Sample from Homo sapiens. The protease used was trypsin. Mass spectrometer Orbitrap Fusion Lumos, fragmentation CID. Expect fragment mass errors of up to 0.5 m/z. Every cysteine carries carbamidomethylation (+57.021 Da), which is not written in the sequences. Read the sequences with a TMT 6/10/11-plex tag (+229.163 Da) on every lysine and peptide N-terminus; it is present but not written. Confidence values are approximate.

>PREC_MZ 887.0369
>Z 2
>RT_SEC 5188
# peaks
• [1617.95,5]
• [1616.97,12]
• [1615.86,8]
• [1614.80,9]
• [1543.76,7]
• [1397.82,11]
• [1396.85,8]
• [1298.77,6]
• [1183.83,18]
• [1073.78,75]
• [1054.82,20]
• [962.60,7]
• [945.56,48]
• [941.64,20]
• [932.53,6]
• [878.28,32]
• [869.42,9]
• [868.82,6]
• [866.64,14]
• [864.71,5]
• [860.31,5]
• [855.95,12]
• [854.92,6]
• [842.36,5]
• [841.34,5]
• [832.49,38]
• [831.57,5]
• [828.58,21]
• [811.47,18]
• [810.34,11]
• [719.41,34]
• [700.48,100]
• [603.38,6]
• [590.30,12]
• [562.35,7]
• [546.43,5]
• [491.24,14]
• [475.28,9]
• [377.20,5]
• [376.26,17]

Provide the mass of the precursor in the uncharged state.
Subtract 1.00728 from the m/z and multiply the result by 2: 1772.059 Da.

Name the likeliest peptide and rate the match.
FNVELIQPGAVK
How sure: 99%

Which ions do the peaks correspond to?
ion	m/z
y1+	376.26
y2+	475.28
y3+	546.43
y4+	603.38
y5+	700.48
y6+	828.58
y7+	941.64
y8+	1054.82
y9+	1183.83
y11+	1396.85
b2+	491.24
b3+	590.30
b4+	719.41
b5+	832.49
b6+	945.56
b7+	1073.78
b10+	1298.77
b11+	1397.82
y6-NH3+	811.47
a3+	562.35
precursor-H2O++	878.28